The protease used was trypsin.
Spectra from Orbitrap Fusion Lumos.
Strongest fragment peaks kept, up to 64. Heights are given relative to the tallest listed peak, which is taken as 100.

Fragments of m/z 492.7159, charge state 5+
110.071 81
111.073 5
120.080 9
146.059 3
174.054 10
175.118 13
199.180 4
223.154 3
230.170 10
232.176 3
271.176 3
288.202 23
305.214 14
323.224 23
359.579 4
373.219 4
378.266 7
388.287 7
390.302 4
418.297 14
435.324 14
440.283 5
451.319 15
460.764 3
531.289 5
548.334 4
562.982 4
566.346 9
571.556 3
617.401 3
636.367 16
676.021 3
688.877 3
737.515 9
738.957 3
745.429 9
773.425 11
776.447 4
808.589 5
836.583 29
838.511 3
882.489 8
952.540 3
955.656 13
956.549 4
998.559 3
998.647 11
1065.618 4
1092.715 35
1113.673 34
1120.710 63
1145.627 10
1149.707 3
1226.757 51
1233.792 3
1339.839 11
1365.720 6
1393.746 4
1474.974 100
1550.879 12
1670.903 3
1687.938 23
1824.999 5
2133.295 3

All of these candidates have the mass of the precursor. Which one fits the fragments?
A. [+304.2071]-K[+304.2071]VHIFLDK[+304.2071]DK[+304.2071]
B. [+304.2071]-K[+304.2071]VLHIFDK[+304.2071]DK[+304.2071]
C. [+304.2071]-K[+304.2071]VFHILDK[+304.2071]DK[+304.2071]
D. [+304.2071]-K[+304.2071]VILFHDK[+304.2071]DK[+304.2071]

[+304.2071]-K[+304.2071]VFHILDK[+304.2071]DK[+304.2071], labeled C. Matched b and y ions stand at 9 for A, 6 for B, 12 for C and 6 for D.

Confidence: near certain
What each peak is: y1 (451.319); y2 (566.346); y3 (998.647); y4 (1113.673); y5 (1226.757); y6 (1339.839); y7²⁺ (738.957); b1 (737.515); b2 (836.583); b4 (1120.710); b5 (1233.792); b5²⁺ (617.401); y2-H2O (548.334); a2 (808.589); a3 (955.656); a4 (1092.715); internal LDK[+304.2071]D (776.447); H immonium (110.071); F immonium (120.080); tag ion (305.214); H immonium+i (111.073)